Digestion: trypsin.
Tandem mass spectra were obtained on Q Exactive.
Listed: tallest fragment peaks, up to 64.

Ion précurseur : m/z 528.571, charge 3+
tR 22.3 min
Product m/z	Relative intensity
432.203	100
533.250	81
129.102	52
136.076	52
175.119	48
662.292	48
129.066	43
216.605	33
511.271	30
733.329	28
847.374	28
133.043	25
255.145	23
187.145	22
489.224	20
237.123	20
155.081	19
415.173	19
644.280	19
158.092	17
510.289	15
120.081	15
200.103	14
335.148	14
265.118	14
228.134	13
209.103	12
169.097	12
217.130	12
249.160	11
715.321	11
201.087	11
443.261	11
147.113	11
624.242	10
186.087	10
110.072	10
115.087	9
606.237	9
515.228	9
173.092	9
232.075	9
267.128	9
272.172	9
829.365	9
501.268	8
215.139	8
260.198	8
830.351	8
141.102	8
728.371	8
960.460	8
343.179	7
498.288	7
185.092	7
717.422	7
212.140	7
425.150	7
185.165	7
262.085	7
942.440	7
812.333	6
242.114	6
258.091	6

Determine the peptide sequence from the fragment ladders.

Precursor neutral mass is 1582.691 Da (m/z 528.571, charge state 3+).

We read the y series from the C-terminus, starting from water plus a proton (19.018):
y1 175.119: +156.101 = R
y2 335.148: +160.029 = C(+57.02)
y3 432.203: +97.055 = P
y4 533.250: +101.047 = T
y5 662.292: +129.042 = E
y6 733.329: +71.037 = A
y7 847.374: +114.045 = N
y8 960.460: +113.086 = L/I
Step from the final y ion to the whole peptide (MH+): 623.24 = an open gap

b ions in order from the N-terminus, measured from a proton (1.007):
b? 129.066: +128.059 = a mass that would fit Q, or A + G
b? 200.103: +71.037 = A
b? 624.242: +424.139 = an open gap

Sequence with mass gaps: [gap 128.059]A[gap 424.139]LNAETPC(cam)R. L = Leu or Ile.

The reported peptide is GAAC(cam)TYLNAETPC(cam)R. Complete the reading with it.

128.059 = GA (calculated 128.059)
424.139 = C(cam)TY (calculated 424.142)
Calculated mass 1582.687 Da; observed 1582.691 Da.

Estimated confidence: very high
Annotation: 175.119 y1 +R | 335.148 y2 +C(cam) | 432.203 y3 +P | 216.605 y3++ | 533.250 y4 +T | 267.128 y4++ | 662.292 y5 +E | 733.329 y6 +A | 847.374 y7 +N | 960.460 y8 +L | 129.066 b2 +GA | 200.103 b3 +A | 624.242 b6 +C(cam)TY | 158.092 y1-NH3 | 415.173 y3-NH3 | 644.280 y5-H2O | 715.321 y6-H2O | 829.365 y7-H2O | 830.351 y7-NH3 | 942.440 y8-H2O | 606.237 b6-H2O | 173.092 int AE-CO | 186.087 int NA | 201.087 int AE | 228.134 int LN | 232.075 int AC(cam) | 237.123 int TY-CO | 258.091 int PC(cam) | 262.085 int C(cam)T | 265.118 int TY | 425.150 int C(cam)TY | 133.043 C(cam) immonium | 136.076 Y immonium